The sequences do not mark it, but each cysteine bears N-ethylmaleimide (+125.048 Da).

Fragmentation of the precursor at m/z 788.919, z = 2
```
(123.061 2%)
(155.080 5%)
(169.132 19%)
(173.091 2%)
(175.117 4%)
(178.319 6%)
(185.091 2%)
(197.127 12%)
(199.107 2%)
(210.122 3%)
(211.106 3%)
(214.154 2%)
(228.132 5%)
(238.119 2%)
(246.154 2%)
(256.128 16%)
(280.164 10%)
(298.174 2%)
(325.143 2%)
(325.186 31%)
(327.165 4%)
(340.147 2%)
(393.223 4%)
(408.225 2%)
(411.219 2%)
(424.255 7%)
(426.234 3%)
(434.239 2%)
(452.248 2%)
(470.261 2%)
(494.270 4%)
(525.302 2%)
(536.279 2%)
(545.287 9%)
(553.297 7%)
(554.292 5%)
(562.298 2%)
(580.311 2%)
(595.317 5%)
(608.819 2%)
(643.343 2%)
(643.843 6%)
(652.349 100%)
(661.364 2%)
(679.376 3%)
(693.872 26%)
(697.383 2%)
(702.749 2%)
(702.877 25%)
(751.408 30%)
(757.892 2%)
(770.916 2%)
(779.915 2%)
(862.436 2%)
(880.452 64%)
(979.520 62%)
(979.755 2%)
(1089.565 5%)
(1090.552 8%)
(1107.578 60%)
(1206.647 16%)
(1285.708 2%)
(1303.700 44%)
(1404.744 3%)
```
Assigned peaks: 175.117 is y1; 246.154 is y2; 393.223 is y3; 494.270 is y4; 595.317 is y5; 751.408 is y7; 880.452 is y8; 979.520 is y9; 1107.578 is y10; 554.292 is y10²⁺; 1206.647 is y11; 1303.700 is y12; 1404.744 is y13; 702.877 is y13²⁺; 173.091 is b2; 470.261 is b5; 697.383 is b7; 862.436 is y8-H2O; 1089.565 is y10-H2O; 1090.552 is y10-NH3; 545.287 is y10-H2O²⁺; 643.343 is y12-H2O²⁺; 643.843 is y12-NH3²⁺; 693.872 is y13-H2O²⁺; 155.080 is b2-H2O; 256.128 is b3-H2O; 452.248 is b5-H2O; 580.311 is b6-H2O; 679.376 is b7-H2O; 779.915 is precursor-H2O²⁺; 169.132 is int PV-CO; 197.127 is int PV; 199.107 is int TP; 228.132 is int VQ; 280.164 is int TPV-H2O; 298.174 is int TPV; 325.186 is int PVQ; 424.255 is int PVQV; 426.234 is int TPVQ; 553.297 is int PVQVE
Candidate: ATTPVQVEVGTTFAR [99%]
Intensity explained: 77%; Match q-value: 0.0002; Measured neutral mass: 1575.823 Da

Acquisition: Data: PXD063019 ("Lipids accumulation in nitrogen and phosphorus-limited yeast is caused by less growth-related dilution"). The study's record names Yarrowia lipolytica and Rhodotorula toruloides. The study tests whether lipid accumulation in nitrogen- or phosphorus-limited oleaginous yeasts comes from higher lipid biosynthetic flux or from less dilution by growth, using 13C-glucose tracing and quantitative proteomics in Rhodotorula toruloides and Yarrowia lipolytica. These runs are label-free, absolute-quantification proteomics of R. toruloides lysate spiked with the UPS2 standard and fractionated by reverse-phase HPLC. Experimental condition: strain: IFO0880; material: cells; method: label-free data-dependent acquisition, Orbitrap Fusion Lumos. Peptides were produced with trypsin as the protease. MS2 fragmentation method: HCD.